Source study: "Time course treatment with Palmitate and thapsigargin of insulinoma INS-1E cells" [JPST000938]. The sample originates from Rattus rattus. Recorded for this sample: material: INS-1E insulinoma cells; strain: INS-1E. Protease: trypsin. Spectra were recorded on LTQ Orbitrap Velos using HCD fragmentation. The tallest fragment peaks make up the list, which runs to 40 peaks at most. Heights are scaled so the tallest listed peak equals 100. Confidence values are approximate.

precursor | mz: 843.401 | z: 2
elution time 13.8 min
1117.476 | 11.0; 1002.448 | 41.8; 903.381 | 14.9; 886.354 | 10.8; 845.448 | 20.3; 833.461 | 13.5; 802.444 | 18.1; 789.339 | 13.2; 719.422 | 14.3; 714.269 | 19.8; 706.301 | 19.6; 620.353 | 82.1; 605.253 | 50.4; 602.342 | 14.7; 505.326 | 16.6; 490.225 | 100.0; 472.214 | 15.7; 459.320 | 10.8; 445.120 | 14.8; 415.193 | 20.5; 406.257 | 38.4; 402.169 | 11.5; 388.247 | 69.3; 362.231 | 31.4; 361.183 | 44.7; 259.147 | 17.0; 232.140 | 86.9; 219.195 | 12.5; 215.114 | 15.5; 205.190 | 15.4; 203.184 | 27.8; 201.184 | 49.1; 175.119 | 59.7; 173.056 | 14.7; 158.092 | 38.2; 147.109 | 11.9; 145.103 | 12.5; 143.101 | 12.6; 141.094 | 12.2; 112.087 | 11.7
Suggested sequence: [+304.2054]-TVDVNM[+15.9949]TDEEGR, 0.99
Modified residues: an iTRAQ 8-plex tag on the N-terminus and oxidation on M6 | Molecular formula: C60[13C]7H112N19[15N]O28S | Theoretical neutral mass: 1684.7881 Da | Protein: Acyl-CoA-binding domain-containing protein 6 (Acbd6, Q5RJK8) | Protein positions: 182-193 | Residues whose order the peaks leave open: none
Interpreted peaks: 490.225 [y4], 232.140 [y2], 620.353 [b3], 175.119 [y1], 605.253 [y5], 361.183 [y3], 1002.448 [y9-CH4SO], 406.257 [b1], 158.092 [y1-NH3], 706.301 [y6], 505.326 [b2], 472.214 [y4-H2O], 215.114 [y2-NH3], 903.381 [y8-CH4SO], 602.342 [b3-H2O], 719.422 [b4], 833.461 [b5], 789.339 [y7-CH4SO], 112.087 [imm R-NH3], 1117.476 [y10-CH4SO]